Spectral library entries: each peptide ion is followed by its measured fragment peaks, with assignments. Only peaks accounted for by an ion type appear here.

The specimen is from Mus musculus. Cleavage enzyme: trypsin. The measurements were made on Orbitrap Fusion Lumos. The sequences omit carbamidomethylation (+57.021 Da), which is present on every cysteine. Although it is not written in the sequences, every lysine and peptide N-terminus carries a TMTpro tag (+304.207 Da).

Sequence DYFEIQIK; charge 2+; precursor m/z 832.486
305.217 36 whole tag
420.242 84 b1
451.323 76 y1
555.315 15 a2
564.406 29 y2
583.306 29 b2
675.446 19 y3-NH3
692.457 26 y3
702.377 16 a3
730.379 35 b3
859.418 100 b4
972.516 40 b5
1100.542 36 b6
Match confidence: 0.99

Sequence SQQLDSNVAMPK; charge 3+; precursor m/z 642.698
101.072 25 Imm-Q
274.694 27 y2 2+
305.216 40 whole tag
392.248 24 b1
451.321 100 y1
520.305 38 b2
548.380 97 y2
648.367 68 b3
963.503 18 b6
Match confidence: 0.90

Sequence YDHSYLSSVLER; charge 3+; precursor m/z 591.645
110.072 100 Imm-H
136.076 32 Imm-Y
175.120 27 y1
304.167 5 y2
305.216 18 whole tag
360.685 8 b3 2+
395.199 16 b4-H2O 2+
404.203 14 b4 2+
583.307 48 b2
690.384 19 y6
803.465 17 y7
966.531 9 y8
1053.566 10 y9
Match confidence: 0.99